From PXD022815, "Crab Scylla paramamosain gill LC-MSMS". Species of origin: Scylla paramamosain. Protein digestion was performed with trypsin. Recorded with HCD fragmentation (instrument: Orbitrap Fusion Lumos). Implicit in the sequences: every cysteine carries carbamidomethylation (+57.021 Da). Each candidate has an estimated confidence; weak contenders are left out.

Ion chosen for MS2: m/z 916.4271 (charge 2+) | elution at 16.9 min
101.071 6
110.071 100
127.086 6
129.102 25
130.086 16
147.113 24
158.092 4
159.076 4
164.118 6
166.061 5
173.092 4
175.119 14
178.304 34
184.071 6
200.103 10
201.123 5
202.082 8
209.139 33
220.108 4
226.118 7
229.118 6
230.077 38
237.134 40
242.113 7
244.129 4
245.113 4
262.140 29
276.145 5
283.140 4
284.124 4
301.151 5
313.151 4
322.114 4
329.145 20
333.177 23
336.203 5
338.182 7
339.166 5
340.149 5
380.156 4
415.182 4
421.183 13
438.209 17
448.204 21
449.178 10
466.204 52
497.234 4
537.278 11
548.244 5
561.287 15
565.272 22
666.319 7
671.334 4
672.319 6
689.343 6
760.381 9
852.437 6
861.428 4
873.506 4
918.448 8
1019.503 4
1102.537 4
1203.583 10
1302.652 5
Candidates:
1. NDVHVTM[Oxidation]TGTAQLDADK, probability 99%
Modified residues: oxidation on M7 | Calculated mass: 1830.8418 Da | Explained intensity: 80% | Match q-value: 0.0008 | Order taken from the database: N1-D2
Ion assignments: 101.071: immonium Q; 110.071: immonium H; 129.102: y1-18; 130.086: y1-17; 147.113: y1; 159.076: TG internal; 173.092: TA internal; 200.103: AQ internal; 201.123: VT internal; 202.082: a2; 209.139: VH-28 internal; 229.118: LD internal; 230.077: b2; 237.134: VH internal; 244.129: y2-18; 245.113: y2-17; 262.140: y2; 301.151: a3; 329.145: b3; 333.177: y3; 336.203: VHV internal; 338.182: HVT internal; 415.182: LDAD internal; 438.209: a4; 448.204: y4; 449.178: b4-17; 466.204: b4; 537.278: a5; 548.244: b5-17; 561.287: y5; 565.272: b5; 666.319: b6; 671.334: y6-18; 672.319: y6-17; 689.343: y6; 760.381: y7; 861.428: y8; 918.448: y9; 1019.503: y10; 1102.537: y11-64; 1203.583: y12-64; 1302.652: y13-64